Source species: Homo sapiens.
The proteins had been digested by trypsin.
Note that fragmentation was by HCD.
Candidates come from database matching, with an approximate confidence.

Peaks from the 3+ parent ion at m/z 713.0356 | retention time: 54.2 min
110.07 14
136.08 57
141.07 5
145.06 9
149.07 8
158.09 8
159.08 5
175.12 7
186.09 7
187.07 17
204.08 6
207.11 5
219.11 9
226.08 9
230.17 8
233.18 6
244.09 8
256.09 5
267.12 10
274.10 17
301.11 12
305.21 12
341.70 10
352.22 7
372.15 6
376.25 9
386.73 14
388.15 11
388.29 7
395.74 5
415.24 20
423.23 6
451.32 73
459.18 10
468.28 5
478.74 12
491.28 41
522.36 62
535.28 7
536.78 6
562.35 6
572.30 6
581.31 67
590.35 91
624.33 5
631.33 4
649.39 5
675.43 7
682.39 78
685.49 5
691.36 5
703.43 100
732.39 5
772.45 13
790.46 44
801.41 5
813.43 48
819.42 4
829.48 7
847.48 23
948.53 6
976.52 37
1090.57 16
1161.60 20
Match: [+304.2071]-ADVLSGENAYMC[+57.0215]AK[+304.2071] (very strong, 99%)
Modified residues: a TMTpro tag on the N-terminus, carbamidomethylation on C12 and a TMTpro tag on K14
Chemical formula: C79[13C]14H151N19[15N]4O29S2
Calculated monoisotopic mass: 2136.0841 Da
Cleavages seen: 13 of 13
Fragment annotation:
110.07 14 unassigned
136.08 57 imm. Y
141.07 5 unassigned
145.06 9 int. SG
149.07 8 unassigned
158.09 8 int. NA-CO
159.08 5 int. GE-CO
175.12 7 unassigned
186.09 7 int. NA
187.07 17 int. GE
204.08 6 unassigned
207.11 5 unassigned
219.11 9 unassigned
226.08 9 int. EN-H2O
230.17 8 unassigned
233.18 6 unassigned
244.09 8 int. EN
256.09 5 int. SGE-H2O
267.12 10 unassigned
274.10 17 int. SGE
301.11 12 int. GEN
305.21 12 tag ion
341.70 10 y3++
352.22 7 unassigned
372.15 6 int. GENA
376.25 9 b1+
386.73 14 unassigned
388.15 11 int. SGEN
388.29 7 unassigned
395.74 5 unassigned
415.24 20 unassigned
423.23 6 unassigned
451.32 73 y1+
459.18 10 unassigned
468.28 5 unassigned
478.74 12 unassigned
491.28 41 b2+
522.36 62 y2+
535.28 7 unassigned
536.78 6 unassigned
562.35 6 a3+
572.30 6 unassigned
581.31 67 unassigned
590.35 91 b3+
624.33 5 unassigned
631.33 4 unassigned
649.39 5 unassigned
675.43 7 a4+
682.39 78 y3+
685.49 5 unassigned
691.36 5 unassigned
703.43 100 b4+
732.39 5 unassigned
772.45 13 b5-H2O+
790.46 44 b5+
801.41 5 unassigned
813.43 48 y4+
819.42 4 unassigned
829.48 7 b6-H2O+
847.48 23 b6+
948.53 6 a7+
976.52 37 b7+
1090.57 16 b8+
1161.60 20 b9+